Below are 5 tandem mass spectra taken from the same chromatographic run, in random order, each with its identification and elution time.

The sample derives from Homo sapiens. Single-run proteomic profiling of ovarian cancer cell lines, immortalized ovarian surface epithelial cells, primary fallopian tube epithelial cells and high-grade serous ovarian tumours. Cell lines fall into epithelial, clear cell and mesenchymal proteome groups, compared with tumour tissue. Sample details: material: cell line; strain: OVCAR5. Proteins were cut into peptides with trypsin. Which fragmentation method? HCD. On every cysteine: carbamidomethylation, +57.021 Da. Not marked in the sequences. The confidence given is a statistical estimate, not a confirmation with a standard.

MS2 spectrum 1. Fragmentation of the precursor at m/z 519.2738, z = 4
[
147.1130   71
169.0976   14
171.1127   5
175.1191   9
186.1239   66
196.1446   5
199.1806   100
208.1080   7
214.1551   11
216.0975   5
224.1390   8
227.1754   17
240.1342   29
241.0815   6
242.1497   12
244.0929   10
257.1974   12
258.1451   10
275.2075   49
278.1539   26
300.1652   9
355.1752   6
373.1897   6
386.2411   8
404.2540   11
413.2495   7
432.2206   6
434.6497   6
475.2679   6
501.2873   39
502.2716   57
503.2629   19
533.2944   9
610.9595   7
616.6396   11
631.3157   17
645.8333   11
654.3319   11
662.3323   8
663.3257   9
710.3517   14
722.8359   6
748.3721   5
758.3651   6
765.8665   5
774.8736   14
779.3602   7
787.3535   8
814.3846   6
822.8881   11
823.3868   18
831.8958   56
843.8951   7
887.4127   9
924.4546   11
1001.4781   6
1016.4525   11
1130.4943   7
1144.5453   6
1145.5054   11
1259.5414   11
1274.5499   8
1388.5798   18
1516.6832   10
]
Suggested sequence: ILGKNEETLREEEEEKK 99%
What each peak is:
147.1130	y1
275.2075	y2
404.2540	y3
533.2944	y4
662.3323	y5
645.8333	y10++
710.3517	y11++
774.8736	y12++
831.8958	y13++
924.4546	y15++
616.6396	y15+++
654.3319	y16+++
227.1754	b2
257.1974	y2-H2O
386.2411	y3-H2O
258.1451	y4-H2O++
765.8665	y12-H2O++
822.8881	y13-H2O++
823.3868	y13-NH3++
199.1806	a2
171.1127	internal-LG
186.1239	internal-GK
216.0975	internal-NE-CO
244.0929	internal-NE
300.1652	internal-GKN
413.2495	internal-LGKN
Recorded at 33.0 min

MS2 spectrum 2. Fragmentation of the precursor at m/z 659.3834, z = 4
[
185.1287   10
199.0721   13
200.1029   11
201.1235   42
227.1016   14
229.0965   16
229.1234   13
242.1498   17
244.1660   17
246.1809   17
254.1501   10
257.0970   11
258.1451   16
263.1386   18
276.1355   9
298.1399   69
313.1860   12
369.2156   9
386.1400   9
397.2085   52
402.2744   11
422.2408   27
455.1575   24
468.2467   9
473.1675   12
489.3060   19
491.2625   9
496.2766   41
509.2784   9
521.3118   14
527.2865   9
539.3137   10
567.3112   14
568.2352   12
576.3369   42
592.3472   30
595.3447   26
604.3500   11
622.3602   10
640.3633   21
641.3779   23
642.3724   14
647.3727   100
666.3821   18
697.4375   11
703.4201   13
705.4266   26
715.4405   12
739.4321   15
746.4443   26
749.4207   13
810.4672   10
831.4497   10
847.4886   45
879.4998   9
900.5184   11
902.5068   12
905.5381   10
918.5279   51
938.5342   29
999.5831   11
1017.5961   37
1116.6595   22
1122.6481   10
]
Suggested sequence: LSTGPALVAAGLAPAEVVVATVASSGVVK 99%
What each peak is:
246.1809	y2
402.2744	y4
489.3060	y5
576.3369	y6
647.3727	y7
746.4443	y8
847.4886	y9
918.5279	y10
1017.5961	y11
1116.6595	y12
201.1235	b2
527.2865	b6
640.3633	b7
739.4321	b8
810.4672	b9
938.5342	b11
1122.6481	b13
900.5184	y10-H2O
999.5831	y11-H2O
509.2784	b6-H2O
622.3602	b7-H2O
185.1287	internal-AL
200.1029	internal-AAG
242.1498	internal-VAA
258.1451	internal-VAS
298.1399	internal-PAE
313.1860	internal-AAGL
397.2085	internal-PAEV
496.2766	internal-PAEVV
595.3447	internal-PAEVVV
Recorded at 246.8 min

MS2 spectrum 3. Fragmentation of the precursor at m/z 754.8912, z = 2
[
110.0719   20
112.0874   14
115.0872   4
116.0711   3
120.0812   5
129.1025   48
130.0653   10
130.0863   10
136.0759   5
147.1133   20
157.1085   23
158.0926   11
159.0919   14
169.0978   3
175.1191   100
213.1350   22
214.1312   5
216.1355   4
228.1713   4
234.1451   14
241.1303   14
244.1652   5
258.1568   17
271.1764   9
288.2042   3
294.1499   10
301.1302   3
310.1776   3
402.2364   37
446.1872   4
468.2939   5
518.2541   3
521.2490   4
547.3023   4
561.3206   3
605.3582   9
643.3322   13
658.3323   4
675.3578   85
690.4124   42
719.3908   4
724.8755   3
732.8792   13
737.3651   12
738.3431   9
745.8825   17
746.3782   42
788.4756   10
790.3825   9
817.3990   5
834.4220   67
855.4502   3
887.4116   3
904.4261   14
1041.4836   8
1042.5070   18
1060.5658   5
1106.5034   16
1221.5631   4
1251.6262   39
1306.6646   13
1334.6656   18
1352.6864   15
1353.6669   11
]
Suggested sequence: RTPLHNDNSWIR 99%
What each peak is:
175.1191	y1
288.2042	y2
561.3206	y4
675.3578	y5
790.3825	y6
904.4261	y7
1041.4836	y8
521.2490	y8++
1251.6262	y10
1352.6864	y11
258.1568	b2
468.2939	b4
605.3582	b5
719.3908	b6
834.4220	b7
518.2541	b9++
1221.5631	b10
1334.6656	b11
157.1085	y1-H2O
158.0926	y1-NH3
271.1764	y2-NH3
658.3323	y5-NH3
887.4116	y7-NH3
241.1303	b2-NH3
817.3990	b7-NH3
1306.6646	a11
745.8825	prec-H2O++
746.3782	prec-NH3++
110.0719	immonium H
112.0874	immonium R-NH3
159.0919	immonium W
Recorded at 41.2 min

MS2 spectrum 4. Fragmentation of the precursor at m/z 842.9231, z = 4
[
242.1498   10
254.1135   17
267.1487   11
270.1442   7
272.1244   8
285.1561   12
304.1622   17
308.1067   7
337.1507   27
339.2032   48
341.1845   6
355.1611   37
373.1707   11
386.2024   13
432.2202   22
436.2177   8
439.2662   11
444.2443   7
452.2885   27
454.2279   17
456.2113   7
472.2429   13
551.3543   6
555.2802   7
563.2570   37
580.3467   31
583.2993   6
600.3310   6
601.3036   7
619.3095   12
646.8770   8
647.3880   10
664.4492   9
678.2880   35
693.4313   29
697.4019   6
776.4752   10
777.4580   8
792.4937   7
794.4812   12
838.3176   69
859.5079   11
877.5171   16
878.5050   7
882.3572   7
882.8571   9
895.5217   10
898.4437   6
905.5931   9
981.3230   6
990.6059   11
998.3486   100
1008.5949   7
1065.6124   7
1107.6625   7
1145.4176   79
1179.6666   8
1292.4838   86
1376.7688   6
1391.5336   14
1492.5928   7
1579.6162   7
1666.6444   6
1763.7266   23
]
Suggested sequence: LVPLQIQLTTLGNLTPSSTVFFCCDMQER 99%
What each peak is:
304.1622	y2
432.2202	y3
563.2570	y4
678.2880	y5
838.3176	y6
998.3486	y7
1145.4176	y8
1292.4838	y9
1391.5336	y10
1492.5928	y11
1579.6162	y12
1666.6444	y13
1763.7266	y14
882.3572	y14++
551.3543	b5
664.4492	b6
792.4937	b7
905.5931	b8
1107.6625	b10
981.3230	y7-NH3
242.1498	internal-LQ
254.1135	internal-PSS-H2O
272.1244	internal-PSS
285.1561	internal-LGN
308.1067	internal-FC
339.2032	internal-PLQ
373.1707	internal-TPSS
386.2024	internal-TLGN
444.2443	internal-QLTT
452.2885	internal-PLQI
472.2429	internal-PSSTV
580.3467	internal-PLQIQ
619.3095	internal-PSSTVF
693.4313	internal-PLQIQL
882.8571	y14++ 13C
Recorded at 242.9 min

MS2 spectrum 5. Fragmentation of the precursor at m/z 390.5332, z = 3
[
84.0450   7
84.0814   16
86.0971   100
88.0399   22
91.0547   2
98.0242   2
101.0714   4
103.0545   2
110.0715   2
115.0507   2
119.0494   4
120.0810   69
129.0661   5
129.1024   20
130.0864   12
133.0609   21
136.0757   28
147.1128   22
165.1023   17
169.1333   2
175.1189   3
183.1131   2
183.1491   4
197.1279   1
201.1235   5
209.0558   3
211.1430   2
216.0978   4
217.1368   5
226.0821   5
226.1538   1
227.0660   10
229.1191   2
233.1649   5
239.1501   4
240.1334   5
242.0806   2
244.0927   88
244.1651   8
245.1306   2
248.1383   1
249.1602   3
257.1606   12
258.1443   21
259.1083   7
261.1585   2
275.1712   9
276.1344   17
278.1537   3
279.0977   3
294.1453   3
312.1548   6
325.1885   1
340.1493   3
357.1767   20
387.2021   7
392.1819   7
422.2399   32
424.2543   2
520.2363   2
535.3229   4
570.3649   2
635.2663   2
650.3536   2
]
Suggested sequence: DQIYDIFQK 99%
What each peak is:
147.1128	y1
275.1712	y2
422.2399	y3
535.3229	y4
650.3536	y5
244.0927	b2
357.1767	b3
520.2363	b4
635.2663	b5
129.1024	y1-H2O
130.0864	y1-NH3
257.1606	y2-H2O
258.1443	y2-NH3
226.0821	b2-H2O
227.0660	b2-NH3
340.1493	b3-NH3
88.0399	a1
216.0978	a2
201.1235	internal-DI-CO
229.1191	internal-DI
233.1649	internal-IF-CO
248.1383	internal-FQ-CO
261.1585	internal-IF
276.1344	internal-FQ
279.0977	internal-YD
392.1819	internal-IYD
84.0450	immonium Q-NH3
84.0814	immonium K-NH3
86.0971	immonium L/I
101.0714	immonium Q
120.0810	immonium F
136.0757	immonium Y
Recorded at 136.9 min